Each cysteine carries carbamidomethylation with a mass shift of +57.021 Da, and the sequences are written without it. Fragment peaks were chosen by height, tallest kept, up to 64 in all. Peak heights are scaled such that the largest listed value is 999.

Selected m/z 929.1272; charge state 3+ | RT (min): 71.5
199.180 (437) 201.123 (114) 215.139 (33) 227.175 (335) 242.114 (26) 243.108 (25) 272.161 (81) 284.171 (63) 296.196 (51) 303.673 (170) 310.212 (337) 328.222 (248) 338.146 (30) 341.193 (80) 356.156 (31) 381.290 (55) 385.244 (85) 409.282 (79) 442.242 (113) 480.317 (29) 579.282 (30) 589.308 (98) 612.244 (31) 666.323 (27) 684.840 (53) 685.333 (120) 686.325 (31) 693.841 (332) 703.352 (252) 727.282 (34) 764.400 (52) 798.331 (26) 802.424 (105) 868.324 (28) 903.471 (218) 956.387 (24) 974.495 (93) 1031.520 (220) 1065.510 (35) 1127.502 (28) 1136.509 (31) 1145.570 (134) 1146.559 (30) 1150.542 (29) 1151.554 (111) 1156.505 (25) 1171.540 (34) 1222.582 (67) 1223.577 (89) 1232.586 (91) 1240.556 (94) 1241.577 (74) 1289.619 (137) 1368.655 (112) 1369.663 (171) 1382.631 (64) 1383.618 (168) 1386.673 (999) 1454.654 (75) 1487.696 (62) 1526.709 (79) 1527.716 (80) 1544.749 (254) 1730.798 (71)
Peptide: LLTVAGNSANNWGTPGSNGATVNFTGHK
Certainty: 0.99
Other contenders: nothing close
PTMs: none
Chemical formula: C120H185N37O40
Intensity explained: 79%
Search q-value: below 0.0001
Protein match: Adhesin (IGS65_004350, A0AAX1K4J4)
Order taken from the database: V4-N11, G13-T14, H27-K28
Peak annotations: 284.171 y2; 341.193 y3; 442.242 y4; 589.308 y5; 703.352 y6; 802.424 y7; 903.471 y8; 974.495 y9; 1031.520 y10; 1145.570 y11; 1232.586 y12; 1289.619 y13; 1386.673 y14; 693.841 y14 2+; 1544.749 y16; 1730.798 y17; 227.175 b2; 328.222 b3; 685.333 y6-H2O; 686.325 y6-NH3; 1368.655 y14-H2O; 1369.663 y14-NH3; 684.840 y14-H2O 2+; 1526.709 y16-H2O; 1527.716 y16-NH3; 1171.540 y24-NH3 2+; 310.212 b3-H2O; 409.282 b4-H2O; 480.317 b5-H2O; 199.180 a2; 201.123 internal TV; 215.139 internal LT; 242.114 internal PGS; 243.108 internal AGN; 272.161 internal TVA; 356.156 internal PGSN; 385.244 internal LTVA

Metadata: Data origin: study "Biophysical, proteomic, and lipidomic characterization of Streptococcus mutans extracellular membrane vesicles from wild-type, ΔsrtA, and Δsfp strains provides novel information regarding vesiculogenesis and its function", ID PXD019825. The biological material was derived from Streptococcus mutans serotype C. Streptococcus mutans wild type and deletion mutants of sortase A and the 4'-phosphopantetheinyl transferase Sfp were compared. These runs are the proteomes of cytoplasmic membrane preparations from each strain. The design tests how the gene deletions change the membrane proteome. The proteins were cleaved with trypsin. Instrument for these spectra: Q Exactive HF.